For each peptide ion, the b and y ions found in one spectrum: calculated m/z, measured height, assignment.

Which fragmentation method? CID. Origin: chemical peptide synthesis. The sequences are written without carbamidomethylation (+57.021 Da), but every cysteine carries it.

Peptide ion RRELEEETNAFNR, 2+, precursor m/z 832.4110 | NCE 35
313.210 <20> [b2]  426.204 <3> [y7++]  436.230 <1> [y3]  442.252 <3> [b3]  490.725 <3> [y8++]
507.267 <57> [y4]  522.259 <1> [b8++]  555.336 <7> [b4]  611.789 <1> [y10++]  614.799 <3> [b10++]
621.310 <1> [y5]  676.310 <1> [y11++]  684.379 <13> [b5]  688.334 <7> [b11++]  722.358 <19> [y6]
745.355 <29> [b12++]  754.360 <100> [y12++]  813.421 <17> [b6]  851.401 <17> [y7]  942.464 <7> [b7]
980.443 <17> [y8]  1043.512 <1> [b8]  1157.555 <68> [b9]  1222.570 <7> [y10]  1351.612 <20> [y11]
1375.660 <3> [b11]  1489.703 <19> [b12]  1507.714 <7> [y12]

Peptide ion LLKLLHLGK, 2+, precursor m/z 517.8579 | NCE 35
204.134 <8> [y2]  227.175 <9> [b2]  317.218 <16> [y3]  340.726 <1> [y6++]  355.270 <9> [b3]
404.774 <100> [y7++]  416.294 <1> [b7++]  444.805 <3> [b8++]  454.277 <40> [y4]  461.316 <33> [y8++]
468.354 <26> [b4]  567.361 <45> [y5]  581.438 <19> [b5]  680.445 <84> [y6]  718.497 <23> [b6]
808.540 <73> [y7]  831.581 <22> [b7]  888.603 <11> [b8]  921.624 <3> [y8]

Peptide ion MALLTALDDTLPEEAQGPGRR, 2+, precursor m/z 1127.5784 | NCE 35
485.294 <2> [y4]  530.301 <3> [b5]  542.316 <3> [y5]  548.778 <9> [y10++]  601.338 <5> [b6]
605.320 <2> [y11++]  655.844 <85> [y12++]  670.374 <1> [y6]  713.358 <100> [y13++]  714.422 <10> [b7]
741.411 <15> [y7]  770.871 <7> [y14++]  827.413 <3> [y15++]  829.449 <5> [b8]  862.932 <5> [y16++]
870.454 <11> [y8]  913.456 <19> [y17++]  944.476 <7> [b9]  969.998 <4> [y18++]  999.497 <2> [y9]
1026.540 <6> [y19++]  1045.523 <5> [b10]  1062.058 <3> [y20++]  1096.549 <25> [y10]  1158.608 <2> [b11]
1209.633 <4> [y11]  1310.681 <42> [y12]  1425.708 <17> [y13]  1513.745 <1> [b14]  1540.735 <1> [y14]